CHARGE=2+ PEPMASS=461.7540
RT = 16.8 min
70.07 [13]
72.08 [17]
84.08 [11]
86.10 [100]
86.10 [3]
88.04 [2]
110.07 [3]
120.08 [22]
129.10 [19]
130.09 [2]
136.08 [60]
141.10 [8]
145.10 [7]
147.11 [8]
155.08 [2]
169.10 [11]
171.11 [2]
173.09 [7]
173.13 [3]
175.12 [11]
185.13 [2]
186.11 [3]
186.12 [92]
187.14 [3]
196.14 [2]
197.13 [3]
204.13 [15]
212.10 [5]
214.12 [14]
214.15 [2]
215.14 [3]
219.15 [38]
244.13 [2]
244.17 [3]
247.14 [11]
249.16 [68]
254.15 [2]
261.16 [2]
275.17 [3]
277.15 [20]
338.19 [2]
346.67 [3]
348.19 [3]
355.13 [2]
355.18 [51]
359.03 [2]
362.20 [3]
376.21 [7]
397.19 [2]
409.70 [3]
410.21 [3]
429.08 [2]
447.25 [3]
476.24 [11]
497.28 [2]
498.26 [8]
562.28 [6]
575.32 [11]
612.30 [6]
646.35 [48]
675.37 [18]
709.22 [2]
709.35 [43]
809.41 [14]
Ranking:
  IYAVNSAGK - 0.99
Modified residues: none
Intensity explained: 62%
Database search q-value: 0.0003
Protein's organism: Psylliodes chrysocephalus
Neutral mass: 921.493 Da
Order not shown by the fragments: none
Marked peaks:
72.08  Imm-V
84.08  Imm-K-NH3
86.10  Imm-L/I
129.10  y1-H2O
130.09  y1-NH3
136.08  Imm-Y
147.11  y1
171.11  internal AV
173.09  y4-NH3++
186.12  y2-H2O
204.13  y2
214.12  internal VN
249.16  a2
275.17  y3
277.15  b2
348.19  b3
362.20  y4
447.25  b4
476.24  y5
575.32  y6
646.35  y7
809.41  y8

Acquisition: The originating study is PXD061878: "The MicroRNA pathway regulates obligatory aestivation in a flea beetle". Species: Psylliodes chrysocephalus. Sample details: material: whole body, adult females (pool of 4). enzyme=trypsin. Run on Q Exactive, fragmented with HCD.